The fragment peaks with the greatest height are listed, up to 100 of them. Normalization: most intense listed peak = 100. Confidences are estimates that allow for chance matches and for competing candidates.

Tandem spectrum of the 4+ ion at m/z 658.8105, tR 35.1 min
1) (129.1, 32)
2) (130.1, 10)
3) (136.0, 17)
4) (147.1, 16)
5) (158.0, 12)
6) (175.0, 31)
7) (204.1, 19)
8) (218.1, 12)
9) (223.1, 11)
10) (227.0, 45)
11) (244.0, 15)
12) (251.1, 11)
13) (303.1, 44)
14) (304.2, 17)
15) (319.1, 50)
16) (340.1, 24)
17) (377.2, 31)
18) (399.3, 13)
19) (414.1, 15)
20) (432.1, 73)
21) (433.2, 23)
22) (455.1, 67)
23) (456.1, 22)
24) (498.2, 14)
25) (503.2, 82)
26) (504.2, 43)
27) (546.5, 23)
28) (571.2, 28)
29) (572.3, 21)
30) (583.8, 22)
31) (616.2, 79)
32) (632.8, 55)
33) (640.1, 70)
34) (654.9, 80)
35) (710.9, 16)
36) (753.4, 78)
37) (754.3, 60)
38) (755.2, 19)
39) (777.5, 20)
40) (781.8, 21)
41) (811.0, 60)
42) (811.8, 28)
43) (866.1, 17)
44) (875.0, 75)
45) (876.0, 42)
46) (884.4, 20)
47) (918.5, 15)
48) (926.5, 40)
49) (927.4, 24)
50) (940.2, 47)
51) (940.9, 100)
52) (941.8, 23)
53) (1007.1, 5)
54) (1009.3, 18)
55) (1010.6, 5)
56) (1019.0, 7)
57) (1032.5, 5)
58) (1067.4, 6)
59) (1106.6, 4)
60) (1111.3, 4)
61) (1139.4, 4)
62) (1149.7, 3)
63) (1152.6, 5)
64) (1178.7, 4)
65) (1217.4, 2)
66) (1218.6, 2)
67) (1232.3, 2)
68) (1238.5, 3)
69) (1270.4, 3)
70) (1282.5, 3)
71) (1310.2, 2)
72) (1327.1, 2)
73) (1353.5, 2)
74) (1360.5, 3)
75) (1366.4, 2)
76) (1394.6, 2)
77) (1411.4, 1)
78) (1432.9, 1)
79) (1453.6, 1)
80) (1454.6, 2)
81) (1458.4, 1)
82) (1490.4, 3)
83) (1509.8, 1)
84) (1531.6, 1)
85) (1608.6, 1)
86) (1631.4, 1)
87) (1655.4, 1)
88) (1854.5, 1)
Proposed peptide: VERADSYDRGDLENQMHIAEQR (99%)
Modifications: none | Elemental formula: C107H170N36O40S | Precursor error: +1.3 ppm | Bond coverage: 11 of 21 | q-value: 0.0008 | Observed mass: 2631.213 Da | Residues whose order the peaks leave open: V1-D5, S6-R9, G10-D11, L12-N14
What each peak is:
- imm Y, 136.0
- y1-NH3, 158.0
- y1, 175.0
- y2, 303.1
- y6 2+, 377.2
- y3-H2O, 414.1
- y3, 432.1
- y3 13C, 433.2
- y4, 503.2
- b9 2+, 546.5
- b5, 571.2
- b15 3+, 583.8
- y5, 616.2
- b11 2+, 632.8
- b6-H2O, 640.1
- b18 3+, 710.9
- y6, 753.4
- b20 3+, 777.5
- b14 2+, 811.0
- b15-H2O 2+ or b15-NH3 2+, 866.1
- b15 2+, 875.0
- y7, 884.4
- b16 2+, 940.2
- b17 2+, 1009.3
- y10-NH3, 1238.5
- b12-NH3, 1360.5

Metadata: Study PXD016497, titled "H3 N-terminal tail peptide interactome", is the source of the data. Sample from Xenopus laevis. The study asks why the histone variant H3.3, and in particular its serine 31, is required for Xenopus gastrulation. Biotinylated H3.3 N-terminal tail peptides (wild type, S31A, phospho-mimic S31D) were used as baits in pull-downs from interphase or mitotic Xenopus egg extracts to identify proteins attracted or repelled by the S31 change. Recorded for this sample: material: egg extract; extract: biotinylated H3.3 N-terminal tail peptide pull-down, streptavidin beads. Digestion of the proteins employed trypsin. Spectra were recorded on Orbitrap Fusion using HCD fragmentation. MS2 resolution: low (0.5 m/z tolerance).